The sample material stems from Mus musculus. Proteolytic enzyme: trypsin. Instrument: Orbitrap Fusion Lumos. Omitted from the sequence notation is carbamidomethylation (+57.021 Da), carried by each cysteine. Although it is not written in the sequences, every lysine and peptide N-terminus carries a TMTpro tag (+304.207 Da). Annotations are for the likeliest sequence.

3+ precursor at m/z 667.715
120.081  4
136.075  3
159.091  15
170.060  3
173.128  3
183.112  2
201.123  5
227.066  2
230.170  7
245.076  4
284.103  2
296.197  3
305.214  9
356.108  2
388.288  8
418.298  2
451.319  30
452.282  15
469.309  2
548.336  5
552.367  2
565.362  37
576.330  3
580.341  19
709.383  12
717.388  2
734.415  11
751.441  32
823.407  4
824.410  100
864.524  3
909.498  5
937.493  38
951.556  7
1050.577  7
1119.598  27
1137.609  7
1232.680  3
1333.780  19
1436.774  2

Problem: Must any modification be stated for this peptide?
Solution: Nope.

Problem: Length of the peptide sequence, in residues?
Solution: Its length is 11 residues.

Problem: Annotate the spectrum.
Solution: 451.32 = y1, 565.36 = y2, 751.44 = y3, 864.52 = y4, 951.56 = y5, 452.28 = b1, 580.34 = b2, 709.38 = b3, 824.41 = b4, 937.49 = b5, 1050.58 = b6, 1137.61 = b7, 1436.77 = b9, 548.34 = y2-NH3, 734.42 = y3-NH3, 1119.60 = b7-H2O, 1232.68 = b8-H2O, 909.50 = a5, 173.13 = internal-IS-CO, 183.11 = internal-IS-H2O, 201.12 = internal-IS, 227.07 = internal-ED-H2O, 245.08 = internal-ED, 120.08 = F immonium, 159.09 = W immonium, 305.21 = cleaved tag

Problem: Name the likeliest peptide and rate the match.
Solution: FQEDIISIWNK (confident, 99%)

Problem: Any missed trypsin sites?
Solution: No, none.

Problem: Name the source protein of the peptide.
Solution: Eukaryotic translation initiation factor 4E type 2 (Eif4e2, Q8BMB3), residues 175 to 185.